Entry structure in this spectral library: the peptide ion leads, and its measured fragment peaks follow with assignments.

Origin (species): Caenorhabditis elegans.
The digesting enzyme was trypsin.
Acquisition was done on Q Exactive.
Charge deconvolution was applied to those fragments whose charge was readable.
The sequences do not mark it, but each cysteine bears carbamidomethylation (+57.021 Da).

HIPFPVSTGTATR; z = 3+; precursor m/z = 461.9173
[147.113,133];
[152.056,205];
[158.093,21] = y1-NH3;
[158.649,28];
[159.092,45];
[161.093,26];
[167.055,38];
[168.953,17];
[169.134,41];
[175.119,63] = y1;
[178.134,18];
[183.113,52];
[201.124,49];
[217.133,56] = internal PF-CO;
[223.155,192] = a2;
[234.124,22];
[245.127,46] = internal PF;
[251.150,513] = b2;
[256.323,18];
[296.666,54] = b5++;
[303.153,28];
[324.373,20];
[347.202,34] = y3;
[359.028,237];
[377.536,19];
[400.234,25];
[429.089,128];
[440.869,20];
[448.251,27] = y4;
[482.343,38];
[495.204,29];
[495.272,999] = b4;
[501.278,43];
[505.272,239] = y5;
[606.323,59] = y6;
[657.329,53];
[676.338,25];
[693.354,657] = y7
Probability correct: 99%

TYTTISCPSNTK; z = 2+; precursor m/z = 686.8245
[147.112,37] = y1;
[155.082,22];
[157.097,19] = internal PS-CO;
[158.407,13];
[169.133,19];
[169.887,15];
[174.799,14];
[175.119,67];
[185.092,124] = internal PS;
[187.143,17] = internal TI-CO;
[197.128,26] = internal TI-H2O;
[203.101,21] = internal TT;
[215.139,17] = internal TI;
[216.098,16] = internal NT;
[237.123,999] = a2;
[244.093,17];
[248.160,28] = y2;
[265.118,335] = b2;
[279.133,98];
[298.176,31];
[323.996,20];
[324.436,14];
[327.163,16];
[336.158,26];
[338.181,284];
[348.154,65] = b3-H2O;
[362.202,30] = y3;
[366.165,58] = b3;
[383.480,17];
[400.185,33];
[431.191,31];
[432.207,89] = y4-NH3;
[440.445,15];
[440.710,16];
[449.203,120] = b4-H2O;
[453.209,23];
[466.202,35];
[527.845,17];
[528.276,17] = y5-H2O;
[536.759,21];
[546.287,434] = y5;
[589.706,17];
[613.233,73];
[655.231,21];
[706.320,124] = y6;
[729.335,19];
[748.391,79];
[793.351,714] = y7;
[819.428,61];
[906.437,212] = y8;
[1007.469,161] = y9;
[1008.488,81];
[1108.529,445] = y10;
[1243.468,367];
[1289.460,64];
[1307.464,245]
Probability correct: 99%

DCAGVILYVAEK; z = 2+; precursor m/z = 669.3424
[147.113,59] = y1;
[149.045,91];
[159.076,42];
[167.056,71];
[185.056,273];
[187.071,42];
[208.752,37];
[225.043,71];
[248.069,81] = a2;
[256.092,155];
[262.750,35];
[276.065,280] = b2;
[338.246,31];
[341.510,35];
[347.193,75] = y3;
[356.068,95];
[359.028,999];
[361.026,650];
[404.122,113] = b4;
[431.086,81];
[446.261,68] = y4;
[609.326,38] = y5;
[700.965,48];
[722.411,111] = y6;
[773.813,66];
[835.492,261] = y7;
[991.595,123];
[1062.622,95] = y10;
[1221.523,41]
Probability correct: 99%